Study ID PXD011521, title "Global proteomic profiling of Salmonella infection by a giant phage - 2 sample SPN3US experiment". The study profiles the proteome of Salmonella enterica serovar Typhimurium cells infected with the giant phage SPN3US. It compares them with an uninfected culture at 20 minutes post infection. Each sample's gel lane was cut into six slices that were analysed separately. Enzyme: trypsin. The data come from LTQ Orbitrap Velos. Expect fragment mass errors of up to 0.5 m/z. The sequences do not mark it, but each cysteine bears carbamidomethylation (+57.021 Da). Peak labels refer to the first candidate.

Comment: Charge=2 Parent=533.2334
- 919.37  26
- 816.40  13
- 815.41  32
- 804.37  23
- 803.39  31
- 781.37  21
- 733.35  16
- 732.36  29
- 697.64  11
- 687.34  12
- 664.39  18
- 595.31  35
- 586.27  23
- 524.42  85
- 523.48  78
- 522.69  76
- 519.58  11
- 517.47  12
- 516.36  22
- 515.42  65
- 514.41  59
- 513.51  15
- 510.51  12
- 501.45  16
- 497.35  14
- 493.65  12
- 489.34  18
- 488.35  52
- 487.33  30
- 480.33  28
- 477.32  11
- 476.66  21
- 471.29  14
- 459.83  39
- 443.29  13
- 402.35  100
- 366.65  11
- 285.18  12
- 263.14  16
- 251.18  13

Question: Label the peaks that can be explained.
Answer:
480.33 y4
595.31 y5 +D
732.36 y6 +H
803.39 y7 +A
402.35 y7^2
459.83 y8^2 +D
263.14 b2 +FD
471.29 b4 +AH
586.27 b5 +D
919.37 b8 +FAD
524.42 p-18^2

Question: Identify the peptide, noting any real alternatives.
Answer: FDAHDFADK
Certainty: near certain, 99%

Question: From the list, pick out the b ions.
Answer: b2, b4, b5 and b8.